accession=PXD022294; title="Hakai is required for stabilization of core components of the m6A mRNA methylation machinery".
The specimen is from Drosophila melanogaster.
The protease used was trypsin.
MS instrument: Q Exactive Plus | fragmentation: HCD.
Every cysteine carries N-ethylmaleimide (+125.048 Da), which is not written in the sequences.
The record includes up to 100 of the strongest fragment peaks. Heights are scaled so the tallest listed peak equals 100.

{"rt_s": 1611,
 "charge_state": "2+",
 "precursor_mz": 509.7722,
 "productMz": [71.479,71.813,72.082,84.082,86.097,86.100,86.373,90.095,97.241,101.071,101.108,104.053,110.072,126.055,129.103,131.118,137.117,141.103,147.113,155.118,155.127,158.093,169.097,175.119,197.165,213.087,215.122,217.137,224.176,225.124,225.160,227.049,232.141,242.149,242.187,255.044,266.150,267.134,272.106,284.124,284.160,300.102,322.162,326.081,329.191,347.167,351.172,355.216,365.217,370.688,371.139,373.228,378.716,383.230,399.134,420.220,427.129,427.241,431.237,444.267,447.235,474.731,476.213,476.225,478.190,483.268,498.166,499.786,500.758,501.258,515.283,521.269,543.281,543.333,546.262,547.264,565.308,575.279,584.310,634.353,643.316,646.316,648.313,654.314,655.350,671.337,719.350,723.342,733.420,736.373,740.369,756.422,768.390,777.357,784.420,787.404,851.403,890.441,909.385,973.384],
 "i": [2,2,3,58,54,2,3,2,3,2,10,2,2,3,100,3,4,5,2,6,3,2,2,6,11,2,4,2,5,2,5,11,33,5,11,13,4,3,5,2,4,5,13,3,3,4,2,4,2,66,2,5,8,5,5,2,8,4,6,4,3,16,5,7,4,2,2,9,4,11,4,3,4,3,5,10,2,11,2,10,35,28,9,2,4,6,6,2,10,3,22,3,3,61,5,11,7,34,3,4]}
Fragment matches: {"y(1)": 175.119, "y(2)": 232.141, "y(3)": 347.167, "y(4)": 476.213, "y(5)": 575.279, "y(6)": 646.316, "y(7)": 777.357, "y(8)": 890.441, "b(2)": 242.187, "b(3)": 373.228, "b(4)": 444.267, "b(5)": 543.333, "b(7)": 787.404, "y(1)-17": 158.093, "b(2)-18": 224.176, "b(2)-17": 225.160, "b(3)-18": 355.216, "b(4)-17": 427.241, "b(6)-17": 655.350, "a(1)": 101.108, "parent-17^2+": 501.258, "imm. V": 72.082, "imm. K-17": 84.082, "imm. L/I": 86.097, "imm. M": 104.053}
Candidate: KLMAVEDGR, 99%
PTMs: none | Calculated monoisotopic mass: 1017.5277 Da | Precursor mass error: +2.1 ppm | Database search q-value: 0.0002 | Taxon: Drosophila melanogaster | Order not shown by the fragments: none